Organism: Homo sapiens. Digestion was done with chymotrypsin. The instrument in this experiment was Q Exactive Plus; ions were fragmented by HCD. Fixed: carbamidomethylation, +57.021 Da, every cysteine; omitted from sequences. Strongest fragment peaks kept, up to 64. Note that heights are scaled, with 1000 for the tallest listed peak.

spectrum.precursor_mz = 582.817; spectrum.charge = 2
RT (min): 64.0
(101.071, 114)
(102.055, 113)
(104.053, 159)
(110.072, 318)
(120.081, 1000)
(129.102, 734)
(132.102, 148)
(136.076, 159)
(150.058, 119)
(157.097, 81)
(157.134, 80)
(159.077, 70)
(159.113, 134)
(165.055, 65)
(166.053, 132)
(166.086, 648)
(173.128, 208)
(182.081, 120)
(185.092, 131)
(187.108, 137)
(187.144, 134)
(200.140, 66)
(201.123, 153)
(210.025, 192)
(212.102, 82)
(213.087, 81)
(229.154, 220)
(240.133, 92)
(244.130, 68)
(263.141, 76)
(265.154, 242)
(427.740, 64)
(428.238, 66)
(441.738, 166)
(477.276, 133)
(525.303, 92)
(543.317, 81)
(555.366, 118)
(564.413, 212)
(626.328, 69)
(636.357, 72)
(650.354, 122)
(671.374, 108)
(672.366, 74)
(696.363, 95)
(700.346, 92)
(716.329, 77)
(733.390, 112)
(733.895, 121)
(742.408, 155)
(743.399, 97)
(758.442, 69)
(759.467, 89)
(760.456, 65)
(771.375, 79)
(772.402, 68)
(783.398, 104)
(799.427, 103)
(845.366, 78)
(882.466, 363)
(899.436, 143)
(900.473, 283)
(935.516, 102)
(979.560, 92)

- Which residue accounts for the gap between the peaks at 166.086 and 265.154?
  The spacing of 99.068 matches valine (V), whose residue mass is 99.068.

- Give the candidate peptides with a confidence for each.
  VSDKLQAGTVF, 0.99

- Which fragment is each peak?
  166.09: y1
265.15: y2
187.11: b2
543.32: b5
671.37: b6
742.41: b7
799.43: b8
900.47: b9
525.30: b5-H2O
882.47: b9-H2O
441.74: b9-H2O 2+
159.11: a2
101.07: Imm-Q
120.08: Imm-F

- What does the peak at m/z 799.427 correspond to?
  m/z 799.427: b8, the first 8 residues (VSDKLQAG), charge 1+.